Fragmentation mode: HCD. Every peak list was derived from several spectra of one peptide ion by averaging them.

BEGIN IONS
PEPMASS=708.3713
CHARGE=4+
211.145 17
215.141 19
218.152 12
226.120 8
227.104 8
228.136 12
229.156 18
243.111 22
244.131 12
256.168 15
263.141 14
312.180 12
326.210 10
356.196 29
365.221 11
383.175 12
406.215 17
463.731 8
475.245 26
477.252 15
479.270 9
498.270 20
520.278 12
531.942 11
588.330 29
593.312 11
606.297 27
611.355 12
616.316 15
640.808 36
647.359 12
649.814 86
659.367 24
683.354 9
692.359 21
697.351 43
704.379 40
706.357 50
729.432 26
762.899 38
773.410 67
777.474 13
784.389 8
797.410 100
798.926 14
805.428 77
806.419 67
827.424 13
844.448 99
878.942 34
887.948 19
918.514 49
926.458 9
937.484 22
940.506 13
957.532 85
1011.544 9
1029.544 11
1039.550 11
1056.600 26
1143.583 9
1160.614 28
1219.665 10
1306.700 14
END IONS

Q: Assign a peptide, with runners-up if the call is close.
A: HNERLEFLGDSILSYVIANALYHR
Assignment confidence: 98%
Next best: none

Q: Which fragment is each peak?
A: {"y2": 312.18, "y3": 475.25, "y4": 588.33, "y5": 659.37, "y6": 773.41, "y7": 844.45, "y8": 957.53, "y8++": 479.27, "y9": 1056.60, "y10": 1219.67, "y11": 1306.70, "b7": 926.46, "b7++": 463.73, "b8++": 520.28, "b10++": 606.30, "b11++": 649.81, "b12++": 706.36, "b13++": 762.90, "b14++": 806.42, "b15++": 887.95, "b16++": 937.48, "b18++": 1029.54, "y7-NH3": 827.42, "y8-NH3": 940.51, "b11-H2O++": 640.81, "b12-H2O++": 697.35, "b14-H2O++": 797.41, "b15-H2O++": 878.94, "int(YV)": 263.14}

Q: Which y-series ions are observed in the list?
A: y2, y3, y4, y5, y6, y7, y8, y9, y10 and y11.

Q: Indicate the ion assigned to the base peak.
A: m/z: 797.410 | Ion: b14-H2O++ | Description: the first 14 residues (HNERLEFLGDSILS), charge 2+ after loss of water

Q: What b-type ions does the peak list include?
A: b7, b8, b10, b11, b12, b13, b14, b15, b16 and b18.

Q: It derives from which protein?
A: Ribonuclease 3 (rnc, P0A7Y0), residues 36 to 59.